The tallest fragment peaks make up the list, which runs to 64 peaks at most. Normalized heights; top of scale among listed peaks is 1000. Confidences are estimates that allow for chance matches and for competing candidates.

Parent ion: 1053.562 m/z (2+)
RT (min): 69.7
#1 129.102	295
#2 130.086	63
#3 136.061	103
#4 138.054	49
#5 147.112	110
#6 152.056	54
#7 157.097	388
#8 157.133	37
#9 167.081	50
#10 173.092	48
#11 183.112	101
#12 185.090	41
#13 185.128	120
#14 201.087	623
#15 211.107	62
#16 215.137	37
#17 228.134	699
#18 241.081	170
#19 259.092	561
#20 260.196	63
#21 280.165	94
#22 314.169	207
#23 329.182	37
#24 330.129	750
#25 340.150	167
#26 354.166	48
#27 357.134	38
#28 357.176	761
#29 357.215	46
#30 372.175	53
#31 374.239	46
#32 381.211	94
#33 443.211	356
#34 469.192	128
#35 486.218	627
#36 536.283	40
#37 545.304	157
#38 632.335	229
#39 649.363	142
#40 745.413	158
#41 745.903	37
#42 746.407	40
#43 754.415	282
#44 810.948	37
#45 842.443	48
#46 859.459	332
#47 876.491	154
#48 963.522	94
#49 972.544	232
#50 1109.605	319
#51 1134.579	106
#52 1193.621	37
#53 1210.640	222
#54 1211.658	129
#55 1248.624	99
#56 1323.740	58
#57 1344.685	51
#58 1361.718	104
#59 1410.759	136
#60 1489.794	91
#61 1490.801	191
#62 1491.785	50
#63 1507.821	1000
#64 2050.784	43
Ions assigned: y1 = 147.112; y2 = 260.196; y3 = 374.239; y5 = 545.304; y6 = 632.335; y7 = 745.413; y8 = 859.459; y9 = 972.544; y10 = 1109.605; y11 = 1210.640; y12 = 1323.740; y13 = 1410.759; y14 = 1507.821; y14++ = 754.415; y15++ = 810.948; b1 = 157.097; b2 = 228.134; b3 = 357.176; b4 = 486.218; b10 = 1134.579; b12 = 1361.718; y1-NH3 = 130.086; y3-NH3 = 357.215; y8-NH3 = 842.443; y11-NH3 = 1193.621; y14-H2O = 1489.794; y14-NH3 = 1490.801; y14-NH3++ = 745.903; b12-NH3 = 1344.685; a1 = 129.102; a3 = 329.182; PS-H2O internal = 167.081; AE-CO internal = 173.092; PS internal = 185.090; AE internal = 201.087; LT internal = 215.137; EE-H2O internal = 241.081; EE internal = 259.092; AEE internal = 330.129; EEL-H2O internal = 354.166; EEL internal = 372.175; AEEL internal = 443.211; PSLTH internal = 536.283; PSLTHL internal = 649.363; y14-NH3++ isotope = 746.407
Proposed peptide: [Carbamyl]-LAEELPSLTHLNLSGNNLK (prob. 90%)
Formula: C91H152N26O31 | Share of listed intensity explained: 84% | Bond coverage: 17 of 18 | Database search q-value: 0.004 | Species: Mus musculus

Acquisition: Source species: Mus musculus. Experimental condition: extract: phosphopeptides (titanium dioxide enrichment). Protein cleavage by trypsin. The instrument was Q Exactive.